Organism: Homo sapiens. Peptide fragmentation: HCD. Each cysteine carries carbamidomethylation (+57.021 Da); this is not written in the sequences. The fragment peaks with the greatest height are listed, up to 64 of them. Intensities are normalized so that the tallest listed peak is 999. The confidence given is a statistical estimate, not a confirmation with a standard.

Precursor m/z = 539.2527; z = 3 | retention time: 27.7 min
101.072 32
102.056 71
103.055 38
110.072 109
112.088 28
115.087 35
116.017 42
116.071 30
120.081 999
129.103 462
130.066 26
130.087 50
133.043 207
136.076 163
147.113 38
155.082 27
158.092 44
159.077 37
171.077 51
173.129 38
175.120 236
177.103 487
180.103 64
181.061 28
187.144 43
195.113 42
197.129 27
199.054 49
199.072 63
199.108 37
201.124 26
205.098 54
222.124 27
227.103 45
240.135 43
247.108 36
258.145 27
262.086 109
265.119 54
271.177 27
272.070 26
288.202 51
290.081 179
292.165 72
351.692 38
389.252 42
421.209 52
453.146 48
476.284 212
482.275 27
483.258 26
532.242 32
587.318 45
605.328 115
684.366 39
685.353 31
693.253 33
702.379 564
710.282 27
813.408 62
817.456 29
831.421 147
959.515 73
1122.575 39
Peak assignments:
m/z 102.056: imm(E)
m/z 112.088: imm(R-NH3)
m/z 120.081: imm(F)
m/z 133.043: imm(C(cam))
m/z 136.076: imm(Y)
m/z 158.092: y1-NH3
m/z 175.120: y1
m/z 177.103: a2
m/z 199.108: int EP-CO
m/z 205.098: b2
m/z 227.103: int EP
m/z 240.135: int KE-H2O
m/z 258.145: int KE
m/z 262.086: int CE-CO
m/z 271.177: y2-NH3
m/z 272.070: int CE-H2O
m/z 288.202: y2
m/z 290.081: int CE
m/z 292.165: int YK
m/z 351.692: y6^2
m/z 389.252: y3
m/z 421.209: int EYK
m/z 453.146: int CEY
m/z 476.284: y4
m/z 587.318: y5-H2O
m/z 605.328: y5
m/z 684.366: y6-H2O
m/z 685.353: y6-NH3
m/z 702.379: y6
m/z 813.408: y7-H2O
m/z 831.421: y7
m/z 959.515: y8
m/z 1122.575: y9
Match: GFCEYKEPESTLR
Confidence in the match: high, 99%
PTMs: only the fixed ones | Molecular formula: C70H106N18O24S | Precursor error: +0.9 ppm | Explained intensity: 73% | Source protein: RNA-binding protein 25 (RBM25, P49756) | Organism: Homo sapiens